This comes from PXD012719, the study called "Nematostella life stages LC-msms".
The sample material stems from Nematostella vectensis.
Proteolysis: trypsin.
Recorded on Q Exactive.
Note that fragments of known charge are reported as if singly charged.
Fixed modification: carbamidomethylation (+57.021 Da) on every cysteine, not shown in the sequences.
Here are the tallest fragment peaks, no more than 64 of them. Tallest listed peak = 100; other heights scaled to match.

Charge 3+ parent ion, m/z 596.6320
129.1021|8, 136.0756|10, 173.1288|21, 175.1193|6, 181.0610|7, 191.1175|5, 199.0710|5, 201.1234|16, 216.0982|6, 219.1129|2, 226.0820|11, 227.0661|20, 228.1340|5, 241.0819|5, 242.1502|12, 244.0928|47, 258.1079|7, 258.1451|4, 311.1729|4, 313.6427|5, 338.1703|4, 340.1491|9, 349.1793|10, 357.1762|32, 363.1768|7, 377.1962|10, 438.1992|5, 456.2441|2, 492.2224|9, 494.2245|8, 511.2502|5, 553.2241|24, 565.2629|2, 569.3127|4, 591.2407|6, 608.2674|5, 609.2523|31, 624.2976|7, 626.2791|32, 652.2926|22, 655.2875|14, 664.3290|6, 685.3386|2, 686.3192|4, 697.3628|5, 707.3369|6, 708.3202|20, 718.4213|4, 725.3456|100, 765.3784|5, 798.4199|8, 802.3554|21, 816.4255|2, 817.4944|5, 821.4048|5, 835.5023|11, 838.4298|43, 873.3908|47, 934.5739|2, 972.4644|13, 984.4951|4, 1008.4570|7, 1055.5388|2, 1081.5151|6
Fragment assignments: 175.1193 y1; 377.1962 y3; 492.2224 y4; 655.2875 y5; 802.3554 y6; 873.3908 y7; 972.4644 y8; 201.1234 b2; 258.1451 b3; 816.4255 b8; 685.3386 b7-18; 686.3192 b7-17; 798.4199 b8-18; 173.1288 a2; 136.0756 Y immonium
Top hit: TVGMLSNIVAFYDMAR [very high]
Modified residues: none; Precursor mass error: -0.2 ppm